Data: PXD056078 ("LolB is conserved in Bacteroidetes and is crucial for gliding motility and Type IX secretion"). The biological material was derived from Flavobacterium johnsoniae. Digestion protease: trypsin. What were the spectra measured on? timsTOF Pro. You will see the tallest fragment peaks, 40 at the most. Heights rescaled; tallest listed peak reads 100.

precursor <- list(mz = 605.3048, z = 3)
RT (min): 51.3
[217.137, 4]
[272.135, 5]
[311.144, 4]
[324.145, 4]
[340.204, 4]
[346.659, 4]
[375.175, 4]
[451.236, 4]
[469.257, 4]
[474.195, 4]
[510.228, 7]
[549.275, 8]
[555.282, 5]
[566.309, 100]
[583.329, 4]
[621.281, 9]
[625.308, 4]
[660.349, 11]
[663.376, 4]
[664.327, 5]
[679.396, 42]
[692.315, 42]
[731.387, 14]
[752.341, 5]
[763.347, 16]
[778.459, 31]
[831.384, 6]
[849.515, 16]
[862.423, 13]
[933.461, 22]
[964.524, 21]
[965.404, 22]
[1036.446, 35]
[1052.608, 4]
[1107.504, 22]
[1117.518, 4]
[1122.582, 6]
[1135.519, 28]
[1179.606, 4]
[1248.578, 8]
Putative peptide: RDYWAASDAVLPFFR (prob. 0.99)
Chemical formula: C86H120N22O22; Theoretical neutral mass: 1812.8948 Da; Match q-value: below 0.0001; Protein: TonB-linked outer membrane protein, SusC/RagA family (SAMN05444388_102376, A0A1M5J463); Protein positions: 952-966; Measured neutral mass: 1812.893 Da
Explained peaks:
y3	469.257
y4	566.309
y5	679.396
y5^2+	340.204
y6	778.459
y7	849.515
y8	964.524
y10	1122.582
b2	272.135
b4	621.281
b4^2+	311.144
b5	692.315
b5^2+	346.659
b6	763.347
b8	965.404
b9	1036.446
b10	1135.519
b11	1248.578
y4-NH3	549.275
b8-H2O^2+	474.195
b10-H2O	1117.518
b12-H2O^2+	664.327
Likely also present: YLAMAAWLDR, charge 2, m/z 605.31; its peaks: y5 660.349, y6 731.387, y7 862.423, y8 933.461